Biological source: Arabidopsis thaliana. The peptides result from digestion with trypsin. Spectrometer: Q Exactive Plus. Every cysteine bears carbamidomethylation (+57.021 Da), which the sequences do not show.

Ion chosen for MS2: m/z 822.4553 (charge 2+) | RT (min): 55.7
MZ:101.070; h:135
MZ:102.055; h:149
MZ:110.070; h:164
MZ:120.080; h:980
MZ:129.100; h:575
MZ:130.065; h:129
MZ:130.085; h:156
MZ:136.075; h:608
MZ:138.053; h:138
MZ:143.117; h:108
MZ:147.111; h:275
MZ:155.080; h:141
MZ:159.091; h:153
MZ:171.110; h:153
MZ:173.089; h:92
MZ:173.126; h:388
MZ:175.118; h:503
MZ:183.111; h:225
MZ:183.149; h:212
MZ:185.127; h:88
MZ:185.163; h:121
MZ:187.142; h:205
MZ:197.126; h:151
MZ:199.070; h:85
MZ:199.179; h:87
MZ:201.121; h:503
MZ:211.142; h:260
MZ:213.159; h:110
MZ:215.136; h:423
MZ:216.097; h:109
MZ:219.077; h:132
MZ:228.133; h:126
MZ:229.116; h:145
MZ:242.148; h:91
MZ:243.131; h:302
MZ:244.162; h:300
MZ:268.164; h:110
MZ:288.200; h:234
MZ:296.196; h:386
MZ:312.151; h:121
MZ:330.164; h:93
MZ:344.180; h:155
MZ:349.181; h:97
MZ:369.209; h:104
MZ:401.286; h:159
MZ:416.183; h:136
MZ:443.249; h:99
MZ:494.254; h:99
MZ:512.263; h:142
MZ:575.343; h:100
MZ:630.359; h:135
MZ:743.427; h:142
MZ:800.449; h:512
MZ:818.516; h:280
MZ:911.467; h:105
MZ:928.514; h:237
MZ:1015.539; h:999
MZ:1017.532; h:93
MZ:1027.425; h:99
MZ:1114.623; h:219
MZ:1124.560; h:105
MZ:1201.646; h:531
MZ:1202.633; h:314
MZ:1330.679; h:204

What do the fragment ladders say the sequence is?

Precursor m/z = 822.4553, charge = 2+, neutral mass = 1642.896 Da.

y ions, from the C-terminus, starting at water plus a proton (19.018):
y1 175.118: +156.100 = R
y2 288.200: +113.082 = L/I
y3 401.286: +113.086 = L/I
y5 630.359: +229.073 = a gap that could be D + N
y6 743.427: +113.068 = L/I
y7 800.449: +57.022 = G
y8 928.514: +128.065 = Q
y9 1015.539: +87.025 = S
y10 1114.623: +99.084 = V
y11 1201.646: +87.023 = S
y12 1330.679: +129.033 = E
Last y ion to MH+: 313.22 = unidentified residues

b series, read from the N-terminus, beginning at a proton (1.007):
b2 201.121: +200.114 = a gap that could be L/I + S, or T + V
b4 443.249: +242.128 = a gap that could be E + L/I, or K + N

The complement of y 1330.679 lies 113.11 from b 201.121: L/I

Together the steps give {200.114}LESVSQGL{229.073}LLR, with each open stretch written as its mass. L is written for L/I.

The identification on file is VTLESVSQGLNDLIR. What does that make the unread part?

200.114 = VT (calculated 200.116)
229.073 = ND (calculated 229.070)
Peptide mass: 1642.889 Da (calculated).

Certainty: very strong, 99%
Ion assignments: 101.07 -> immonium Q | 102.06 -> immonium E | 173.13 -> a2 | 175.12 -> y1 | 183.11 -> b2-H2O | 201.12 -> b2 | 288.20 -> y2 | 296.20 -> b3-H2O | 312.15 -> int LES-H2O | 330.16 -> int LES | 344.18 -> int TLE | 401.29 -> y3 | 443.25 -> b4 | 512.26 -> b5-H2O | 630.36 -> y5 | 743.43 -> y6 | 800.45 -> y7 | 928.51 -> y8 | 1015.54 -> y9 | 1114.62 -> y10 | 1201.65 -> y11 | 1330.68 -> y12